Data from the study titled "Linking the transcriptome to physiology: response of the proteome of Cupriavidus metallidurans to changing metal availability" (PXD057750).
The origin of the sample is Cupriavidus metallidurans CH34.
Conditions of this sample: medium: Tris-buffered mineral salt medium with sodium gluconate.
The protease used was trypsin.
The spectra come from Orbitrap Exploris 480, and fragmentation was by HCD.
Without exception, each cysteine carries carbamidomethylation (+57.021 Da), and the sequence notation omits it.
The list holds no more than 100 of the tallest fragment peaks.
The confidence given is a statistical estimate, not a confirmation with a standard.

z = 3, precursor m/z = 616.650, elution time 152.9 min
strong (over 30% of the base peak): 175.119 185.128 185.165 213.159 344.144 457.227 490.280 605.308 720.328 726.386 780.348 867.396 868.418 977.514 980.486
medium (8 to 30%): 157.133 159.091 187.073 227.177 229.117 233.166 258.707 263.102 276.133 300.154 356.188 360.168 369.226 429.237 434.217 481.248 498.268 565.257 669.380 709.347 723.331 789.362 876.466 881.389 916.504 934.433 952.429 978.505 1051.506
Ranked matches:
1. QGVAAAIDAALFDDLMAR (confidence 99%)
PTMs: none
Elemental formula: C80H130N22O26S
Matched intensity: 42%
Cleavages seen: 10 of 17
Order taken from the database: Q1-A4, I7-D8, L15-A17
Interpreted peaks: 867.396 y7, 720.328 y6, 605.308 y5, 175.119 y1, 980.486 y8, 490.280 y4, 344.144 internal DDL, 726.386 b8, 481.248 b6-NH3, 498.268 b6, 709.347 b8-NH3, 1051.506 y9, 300.154 internal AID, 360.168 y3-NH3, 356.188 b4